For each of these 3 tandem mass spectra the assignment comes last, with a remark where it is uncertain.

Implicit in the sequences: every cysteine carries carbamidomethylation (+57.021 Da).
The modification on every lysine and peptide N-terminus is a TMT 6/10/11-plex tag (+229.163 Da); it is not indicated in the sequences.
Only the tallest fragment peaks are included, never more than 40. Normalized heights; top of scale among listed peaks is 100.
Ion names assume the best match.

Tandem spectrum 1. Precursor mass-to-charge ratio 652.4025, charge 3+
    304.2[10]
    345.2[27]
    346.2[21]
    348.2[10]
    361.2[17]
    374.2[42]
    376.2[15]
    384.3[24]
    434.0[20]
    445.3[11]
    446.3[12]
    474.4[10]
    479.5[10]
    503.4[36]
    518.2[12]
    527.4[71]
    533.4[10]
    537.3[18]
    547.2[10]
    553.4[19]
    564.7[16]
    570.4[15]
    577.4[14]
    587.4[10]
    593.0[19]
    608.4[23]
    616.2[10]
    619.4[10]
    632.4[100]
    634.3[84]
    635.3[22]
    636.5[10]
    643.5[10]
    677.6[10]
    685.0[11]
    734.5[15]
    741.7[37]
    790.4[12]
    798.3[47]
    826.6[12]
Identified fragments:
y2: 304.2
y3 or b1: 361.2
y4: 474.4
a3: 503.4
y5: 587.4
b10 2+: 593.0
b12 2+: 685.0
b13 2+: 741.7
y16 2+ or b14 2+: 798.3
b15 2+ or b6-H2O: 826.6
Putative peptide: MVALSLLGIGLALLGER [0.90]
Error: +0.2 ppm; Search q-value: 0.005; Protein's organism: Mus musculus; Order not fixed by the main ion series: M1-G10, L11-A12, L14-G15, E16-R17

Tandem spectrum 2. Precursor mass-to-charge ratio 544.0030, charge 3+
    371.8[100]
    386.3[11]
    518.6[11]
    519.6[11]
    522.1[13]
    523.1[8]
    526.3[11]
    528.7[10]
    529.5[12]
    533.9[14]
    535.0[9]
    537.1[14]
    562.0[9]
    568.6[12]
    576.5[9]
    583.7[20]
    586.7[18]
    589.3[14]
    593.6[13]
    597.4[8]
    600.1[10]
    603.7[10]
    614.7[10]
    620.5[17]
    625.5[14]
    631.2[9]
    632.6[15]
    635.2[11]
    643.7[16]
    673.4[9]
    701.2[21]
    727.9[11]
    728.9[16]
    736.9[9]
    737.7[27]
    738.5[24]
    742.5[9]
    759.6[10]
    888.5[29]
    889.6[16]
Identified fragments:
y9 2+: 643.7
y4: 742.5
b6: 888.5
b6 iso1: 889.6
Putative peptide: DISTLEPLKR [0.50] or something else [0.50]

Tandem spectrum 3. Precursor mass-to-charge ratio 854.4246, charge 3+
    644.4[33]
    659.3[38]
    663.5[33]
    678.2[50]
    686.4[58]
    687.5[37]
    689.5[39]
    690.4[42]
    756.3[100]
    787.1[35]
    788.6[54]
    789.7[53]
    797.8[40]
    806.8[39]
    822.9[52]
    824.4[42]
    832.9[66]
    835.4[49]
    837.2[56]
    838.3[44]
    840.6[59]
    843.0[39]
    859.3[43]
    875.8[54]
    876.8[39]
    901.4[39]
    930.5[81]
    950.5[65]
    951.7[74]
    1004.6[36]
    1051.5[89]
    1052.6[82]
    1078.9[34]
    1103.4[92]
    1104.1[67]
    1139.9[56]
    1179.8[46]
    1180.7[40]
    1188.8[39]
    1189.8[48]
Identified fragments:
y12 2+: 659.3
y6: 663.5
b4: 689.5
b12 2+: 756.3
b5: 788.6
b13 2+: 806.8
y9: 950.5
b7: 1004.6
y10: 1051.5
y11: 1179.8
y11 iso1: 1180.7
b9: 1188.8
Putative peptide: QPYAVSELAGHQTSAESWGTGR [0.85] or something else [0.15]
Error: +0.4 ppm; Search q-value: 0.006; Protein's organism: Mus musculus; Order not fixed by the main ion series: Q1-A4, S6-E7, L8-A9, S14-E16, S17-R22

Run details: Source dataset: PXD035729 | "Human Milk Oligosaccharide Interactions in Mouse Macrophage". The sample was taken from Mus musculus. Sample details: strain: RAW 264.7; material: macrophage cells; extract: streptavidin enrichment of probe-crosslinked proteins. The protein sample was treated with trypsin for digestion. For these spectra the fragmentation method was CID. Low-resolution MS/MS; allow 0.5 m/z on fragment masses.